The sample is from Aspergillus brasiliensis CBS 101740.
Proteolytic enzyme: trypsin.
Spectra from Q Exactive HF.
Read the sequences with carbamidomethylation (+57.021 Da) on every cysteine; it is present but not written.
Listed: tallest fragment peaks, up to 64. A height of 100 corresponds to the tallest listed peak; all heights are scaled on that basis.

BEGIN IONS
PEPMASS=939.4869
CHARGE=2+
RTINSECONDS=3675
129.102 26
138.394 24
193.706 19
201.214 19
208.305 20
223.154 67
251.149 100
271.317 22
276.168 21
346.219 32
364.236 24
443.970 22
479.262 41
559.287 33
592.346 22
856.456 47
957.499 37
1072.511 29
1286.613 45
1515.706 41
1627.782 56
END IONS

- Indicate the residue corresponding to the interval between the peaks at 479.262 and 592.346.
  The residue mass of leucine or isoleucine (L/I) is 113.084, which matches the gap of 113.084.

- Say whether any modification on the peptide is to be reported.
  No reportable modification.

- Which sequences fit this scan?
  HLLDLVDDTPVTPGETR
Reliability: 0.99
Other candidates: none in contention

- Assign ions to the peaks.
  223.15 a2+
251.15 b2+
276.17 y2+
346.22 b3-H2O+
364.24 b3+
479.26 b4+
559.29 y5+
592.35 b5+
856.46 y8+
957.50 y9+
1072.51 y10+
1286.61 y12+

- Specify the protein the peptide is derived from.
  Sphingolipid long chain base-responsive protein PIL1 (ASPBRDRAFT_673367, A0A1L9UMG1), residues 223 to 239.